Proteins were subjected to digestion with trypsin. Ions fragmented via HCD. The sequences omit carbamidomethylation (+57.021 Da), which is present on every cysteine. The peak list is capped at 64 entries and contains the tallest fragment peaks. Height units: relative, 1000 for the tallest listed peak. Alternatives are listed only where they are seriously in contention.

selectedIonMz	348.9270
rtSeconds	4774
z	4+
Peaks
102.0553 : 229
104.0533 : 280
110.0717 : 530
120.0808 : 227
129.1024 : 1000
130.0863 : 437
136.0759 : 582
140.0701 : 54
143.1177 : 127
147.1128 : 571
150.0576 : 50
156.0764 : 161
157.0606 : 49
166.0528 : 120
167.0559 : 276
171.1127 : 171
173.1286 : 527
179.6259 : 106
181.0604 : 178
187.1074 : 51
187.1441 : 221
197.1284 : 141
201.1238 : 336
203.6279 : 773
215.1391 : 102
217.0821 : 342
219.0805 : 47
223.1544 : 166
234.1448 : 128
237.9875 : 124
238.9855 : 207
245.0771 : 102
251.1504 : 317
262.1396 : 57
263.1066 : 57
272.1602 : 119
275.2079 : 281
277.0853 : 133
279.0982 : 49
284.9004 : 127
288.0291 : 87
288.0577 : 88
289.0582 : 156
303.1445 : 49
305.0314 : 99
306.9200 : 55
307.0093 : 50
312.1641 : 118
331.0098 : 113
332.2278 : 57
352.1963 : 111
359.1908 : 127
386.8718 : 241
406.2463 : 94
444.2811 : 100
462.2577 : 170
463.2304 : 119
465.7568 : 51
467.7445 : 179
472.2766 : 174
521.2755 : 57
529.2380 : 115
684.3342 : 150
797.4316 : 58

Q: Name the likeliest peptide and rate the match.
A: DETIHIYDMKK (confidence 99%)

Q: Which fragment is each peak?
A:
m/z 129.10: y1-18
m/z 203.63: y3(2+)
m/z 136.08: Y immonium
m/z 147.11: y1
m/z 110.07: H immonium
m/z 130.09: y1-17
m/z 217.08: a2
m/z 275.21: y2
m/z 104.05: M immonium
m/z 102.06: E immonium
m/z 467.74: y7(2+)
m/z 684.33: y5
m/z 312.16: y7(3+)
m/z 529.24: int(HIYD)
m/z 352.20: int(TIH)
m/z 245.08: b2
m/z 406.25: y3
m/z 521.28: y4

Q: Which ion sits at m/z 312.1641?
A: m/z 312.1641 corresponds to y7(3+), i.e. the last 7 residues (HIYDMKK), charge 3+.

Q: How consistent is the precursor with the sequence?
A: +2.4 ppm, based on a calculated m/z of 348.9262.

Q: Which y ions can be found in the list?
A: y1, y2, y3, y4, y5 and y7.

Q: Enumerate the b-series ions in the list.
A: b2.